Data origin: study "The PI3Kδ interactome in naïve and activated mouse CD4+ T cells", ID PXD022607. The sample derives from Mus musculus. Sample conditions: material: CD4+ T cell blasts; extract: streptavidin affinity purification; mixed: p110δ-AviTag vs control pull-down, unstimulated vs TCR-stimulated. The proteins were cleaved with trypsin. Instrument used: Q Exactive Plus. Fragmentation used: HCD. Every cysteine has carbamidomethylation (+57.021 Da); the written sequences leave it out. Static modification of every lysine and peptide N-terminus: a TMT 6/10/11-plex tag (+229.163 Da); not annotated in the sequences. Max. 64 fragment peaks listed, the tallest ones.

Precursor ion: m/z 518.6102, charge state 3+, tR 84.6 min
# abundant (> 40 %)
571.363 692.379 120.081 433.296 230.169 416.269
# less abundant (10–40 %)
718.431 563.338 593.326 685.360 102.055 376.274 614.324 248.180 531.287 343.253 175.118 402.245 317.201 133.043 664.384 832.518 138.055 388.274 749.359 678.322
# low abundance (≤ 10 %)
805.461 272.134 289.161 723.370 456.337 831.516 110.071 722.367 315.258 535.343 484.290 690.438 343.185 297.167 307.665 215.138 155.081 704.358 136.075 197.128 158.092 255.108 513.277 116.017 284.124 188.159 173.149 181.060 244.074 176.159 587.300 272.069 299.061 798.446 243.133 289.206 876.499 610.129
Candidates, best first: {"SVFEIAM[Oxidation]ELNR": 0.99}
Chemical formula: C65[13C]4H113N16[15N]O21S | Calculated mass: 1552.8122 Da | Error: -2.2 ppm | Backbone bonds with an ion: 10 of 10 | Organism: Mus musculus
Interpreted peaks: 175.118 is y1, 289.161 is y2, 402.245 is y3, 531.287 is y4, 678.322 is y5, 749.359 is y6, 317.201 is b1, 416.269 is b2, 563.338 is b3, 692.379 is b4, 805.461 is b5, 876.499 is b6, 158.092 is y1-NH3, 272.134 is y2-NH3, 513.277 is y4-H2O, 614.324 is y5-CH4SO, 685.360 is y6-CH4SO, 798.446 is y7-CH4SO, 289.206 is a1, 388.274 is a2, 535.343 is a3, 664.384 is a4, 102.055 is E immonium, 120.081 is F immonium, 230.169 is intact tag